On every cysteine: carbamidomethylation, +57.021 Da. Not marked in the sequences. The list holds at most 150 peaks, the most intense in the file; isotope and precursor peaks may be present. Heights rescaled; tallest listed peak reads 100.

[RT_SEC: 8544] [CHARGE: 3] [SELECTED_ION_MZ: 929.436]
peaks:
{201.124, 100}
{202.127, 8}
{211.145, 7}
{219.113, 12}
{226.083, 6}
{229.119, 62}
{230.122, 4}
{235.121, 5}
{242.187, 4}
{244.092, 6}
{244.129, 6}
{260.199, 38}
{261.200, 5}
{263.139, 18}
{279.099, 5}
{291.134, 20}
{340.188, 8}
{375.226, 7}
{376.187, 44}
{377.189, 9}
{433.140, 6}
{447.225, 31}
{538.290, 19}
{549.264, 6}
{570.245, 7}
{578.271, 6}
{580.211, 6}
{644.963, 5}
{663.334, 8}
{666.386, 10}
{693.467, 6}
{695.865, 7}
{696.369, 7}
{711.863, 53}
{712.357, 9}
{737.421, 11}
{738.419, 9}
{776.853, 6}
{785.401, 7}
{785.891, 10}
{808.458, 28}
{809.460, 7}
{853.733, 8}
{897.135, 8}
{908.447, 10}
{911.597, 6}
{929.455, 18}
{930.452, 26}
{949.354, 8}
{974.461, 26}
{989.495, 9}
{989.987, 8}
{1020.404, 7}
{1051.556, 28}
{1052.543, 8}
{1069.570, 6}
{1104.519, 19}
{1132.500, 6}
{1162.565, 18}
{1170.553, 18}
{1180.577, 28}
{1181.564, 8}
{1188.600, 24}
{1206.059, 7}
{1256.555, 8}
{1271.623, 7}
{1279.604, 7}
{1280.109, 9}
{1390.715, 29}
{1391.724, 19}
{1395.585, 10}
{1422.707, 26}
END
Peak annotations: 201.124 [a2]; 229.119 [b2]; 376.187 [b3]; 260.199 [y2]; 447.225 [b4]; 1390.715 [y12]; 808.458 [y7]; 1051.556 [y9]; 1180.577 [y10]; 1391.724 [y12 isotope]; 1104.519 [y19^2+]; 538.290 [y4]; 1162.565 [y10-H2O]; 219.113 [int FA]; 737.421 [y6]; 666.386 [y5]; 1395.585 [b12]; 377.189 [b3 isotope]; 989.495 [y17^2+]; 738.419 [y6 isotope]; 202.127 [a2 isotope]; 340.188 [int EPI]; 211.145 [int PI]; 1206.059 [b21^2+]; 695.865 [y12^2+]; 375.226 [y3]; 809.460 [y7 isotope]; 696.369 [y12^2+ isotope]; 244.092 [int EN]; 226.083 [int EN-H2O]; 578.271 [b5]; 244.129 [int DK]; 433.140 [int AMDD]; 261.200 [y2 isotope]; 279.099 [int YD]; 230.122 [b2 isotope]; 242.187 [y2-H2O]
Suggested sequence: DIFAMDDKSENEPIENEAAKYDLK picked at isotope +1
Match confidence: strong, 90%
Other contenders: -
Mods: none; Elemental formula: C120H185N29O45S; Backbone bonds with an ion: 14 of 23; Organism: Homo sapiens; Neutral mass: 2785.286 Da (M+1 peak)

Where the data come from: The sample material stems from Homo sapiens. Experimental condition: material: colon mucosa biopsy; clinical group: rheumatoid arthritis, gastrointestinal healthy; method: label-free LC-MS/MS, Q Exactive Plus, positive DDA. The proteins underwent trypsin digestion. How were the ions fragmented? By HCD.